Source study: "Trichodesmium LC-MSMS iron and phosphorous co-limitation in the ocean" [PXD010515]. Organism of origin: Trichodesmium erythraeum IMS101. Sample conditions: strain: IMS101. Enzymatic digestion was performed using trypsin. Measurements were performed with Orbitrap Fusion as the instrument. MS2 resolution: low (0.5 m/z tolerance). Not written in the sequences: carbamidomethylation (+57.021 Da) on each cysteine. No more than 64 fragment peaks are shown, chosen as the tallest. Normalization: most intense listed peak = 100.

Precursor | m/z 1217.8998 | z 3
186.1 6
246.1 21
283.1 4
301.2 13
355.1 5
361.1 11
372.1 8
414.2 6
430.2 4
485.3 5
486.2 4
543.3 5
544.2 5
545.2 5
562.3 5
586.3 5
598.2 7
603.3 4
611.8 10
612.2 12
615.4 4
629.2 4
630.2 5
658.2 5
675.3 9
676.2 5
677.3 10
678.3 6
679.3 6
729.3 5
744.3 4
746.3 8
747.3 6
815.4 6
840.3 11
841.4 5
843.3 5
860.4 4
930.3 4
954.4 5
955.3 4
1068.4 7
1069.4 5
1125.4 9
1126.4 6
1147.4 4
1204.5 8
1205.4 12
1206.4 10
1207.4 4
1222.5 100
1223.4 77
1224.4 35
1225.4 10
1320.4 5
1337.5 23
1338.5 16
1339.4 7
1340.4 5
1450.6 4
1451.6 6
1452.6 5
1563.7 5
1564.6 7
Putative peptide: DQGFNLANSEAGSTIANADLVLIDPGNNYSNDDAR (0.99)
Formula: C152H235N45O60
Matched intensity: 68%
Organism: Trichodesmium erythraeum
Observed mass: 3650.678 Da
Ion assignments: 1222.5 y11, 1223.4 y11 iso1, 1337.5 y12, 246.1 y2, 1338.5 y12 iso1, 301.2 b3, 1205.4 y11-NH3, 612.2 y11(2+), 840.3 y7, 361.1 y3, 1206.4 y11-NH3 iso1, 677.3 y6, 675.3 b6, 1125.4 y10, 746.3 b7, 1068.4 y9, 1126.4 y10 iso1, 1069.4 y9 iso1, 658.2 b6-NH3, 1320.4 y12-NH3, 676.2 b6 iso1, 841.4 y7 iso1, 843.3 b8-NH3, 1563.7 y14, 545.2 b5-NH3, 954.4 y8, 729.3 b7-NH3, 562.3 b5, 1147.4 b11, 860.4 b8, 283.1 b3-H2O, 1450.6 y13, 430.2 b4-H2O